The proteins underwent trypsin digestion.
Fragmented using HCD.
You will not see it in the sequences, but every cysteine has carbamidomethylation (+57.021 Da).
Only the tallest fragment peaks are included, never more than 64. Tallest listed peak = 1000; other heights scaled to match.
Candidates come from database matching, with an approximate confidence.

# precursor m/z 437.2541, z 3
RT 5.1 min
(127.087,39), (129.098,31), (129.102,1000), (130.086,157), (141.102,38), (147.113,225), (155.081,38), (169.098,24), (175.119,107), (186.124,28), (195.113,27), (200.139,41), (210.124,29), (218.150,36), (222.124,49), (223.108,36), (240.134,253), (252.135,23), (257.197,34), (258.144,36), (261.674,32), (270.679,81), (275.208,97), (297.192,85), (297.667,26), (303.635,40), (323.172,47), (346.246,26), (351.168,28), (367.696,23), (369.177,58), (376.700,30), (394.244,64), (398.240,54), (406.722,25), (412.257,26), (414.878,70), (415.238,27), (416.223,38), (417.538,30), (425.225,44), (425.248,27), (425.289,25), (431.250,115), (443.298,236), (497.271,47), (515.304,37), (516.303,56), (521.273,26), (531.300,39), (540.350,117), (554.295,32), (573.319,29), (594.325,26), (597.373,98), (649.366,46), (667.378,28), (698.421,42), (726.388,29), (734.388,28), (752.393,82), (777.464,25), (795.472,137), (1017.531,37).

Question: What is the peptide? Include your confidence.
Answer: EKEKPTGPPAKK - 99%

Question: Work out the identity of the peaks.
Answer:
- 127.09: int. GP-CO
- 129.10: y1-H2O
- 130.09: y1-NH3
- 141.10: int. PA-CO
- 147.11: y1
- 155.08: int. GP
- 169.10: int. PA
- 195.11: int. PP
- 200.14: int. AK
- 240.13: b2-H2O
- 252.14: int. GPP
- 257.20: y2-H2O
- 258.14: b2
- 270.68: y5 2+
- 275.21: y2
- 297.19: int. PAK
- 297.67: b5-H2O 2+
- 323.17: int. GPPA
- 346.25: y3
- 369.18: b3-H2O
- 376.70: b7-H2O 2+
- 394.24: int. PPAK
- 398.24: y8 2+
- 425.23: b8-H2O 2+
- 425.29: y4-H2O
- 431.25: p-H2O 3+
- 443.30: y4
- 497.27: b4-H2O
- 521.27: int. PTGPPA
- 540.35: y5
- 573.32: b11-H2O 2+
- 594.33: b5-H2O
- 597.37: y6
- 698.42: y7
- 752.39: b7-H2O
- 777.46: y8-H2O
- 795.47: y8
- 1017.53: b10-H2O

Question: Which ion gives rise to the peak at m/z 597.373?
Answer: m/z 597.373 is labelled y6, which refers to the last 6 residues (GPPAKK), charge 1+.

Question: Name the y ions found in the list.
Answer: y1, y2, y3, y4, y5, y6, y7 and y8.

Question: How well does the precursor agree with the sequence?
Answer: Calculated m/z 437.2540 implies an error of +0.2 ppm.

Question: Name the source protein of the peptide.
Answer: Allograft inflammatory factor 1 (AIF1, P55008), residues 130 to 141.